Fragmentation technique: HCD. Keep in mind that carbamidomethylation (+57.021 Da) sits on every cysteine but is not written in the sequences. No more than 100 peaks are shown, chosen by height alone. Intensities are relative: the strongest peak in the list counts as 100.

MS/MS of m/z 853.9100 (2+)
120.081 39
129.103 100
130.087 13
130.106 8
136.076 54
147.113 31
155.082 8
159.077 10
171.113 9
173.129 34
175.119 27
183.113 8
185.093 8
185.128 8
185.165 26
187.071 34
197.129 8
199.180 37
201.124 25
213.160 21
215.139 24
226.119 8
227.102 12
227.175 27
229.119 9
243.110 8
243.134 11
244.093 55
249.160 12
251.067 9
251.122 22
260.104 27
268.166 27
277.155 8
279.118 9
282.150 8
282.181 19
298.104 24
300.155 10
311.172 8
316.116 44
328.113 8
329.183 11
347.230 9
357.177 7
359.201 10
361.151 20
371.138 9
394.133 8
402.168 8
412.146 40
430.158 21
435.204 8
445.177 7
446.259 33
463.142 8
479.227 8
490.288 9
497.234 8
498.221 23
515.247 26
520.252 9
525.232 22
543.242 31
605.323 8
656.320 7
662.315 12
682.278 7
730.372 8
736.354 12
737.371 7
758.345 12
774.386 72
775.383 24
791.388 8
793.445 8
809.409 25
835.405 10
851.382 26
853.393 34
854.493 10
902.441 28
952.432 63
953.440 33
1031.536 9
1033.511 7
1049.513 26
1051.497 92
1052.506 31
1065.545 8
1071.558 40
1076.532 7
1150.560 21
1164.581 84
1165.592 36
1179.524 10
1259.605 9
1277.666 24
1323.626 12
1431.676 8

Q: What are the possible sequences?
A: GEGGEIIVTDMDTIEK
Match confidence: almost certain, 99%

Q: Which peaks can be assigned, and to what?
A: y1 (147.113), y4 (490.288), y6 (736.354), y7 (851.382), y8 (952.432), y9 (1051.497), y10 (1164.581), y11 (1277.666), b2 (187.071), b3 (244.093), b5 (430.158), b6 (543.242), b7 (656.320), b14 (1431.676), y1-H2O (129.103), y1-NH3 (130.087), b5-H2O (412.146), b6-H2O (525.232), a2 (159.077), a6 (515.247), internal GEI (300.155), internal GGEI (357.177), y1-H2O isotope (130.106), y8 isotope (953.440), y9 isotope (1052.506), y10 isotope (1165.592)

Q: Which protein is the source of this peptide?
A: Ubiquitin-like modifier-activating enzyme 1 (UBA1, P22314), residues 495 to 510.

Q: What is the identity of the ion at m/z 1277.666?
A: m/z 1277.666, ion y11, the last 11 residues (IIVTDMDTIEK), charge 1+.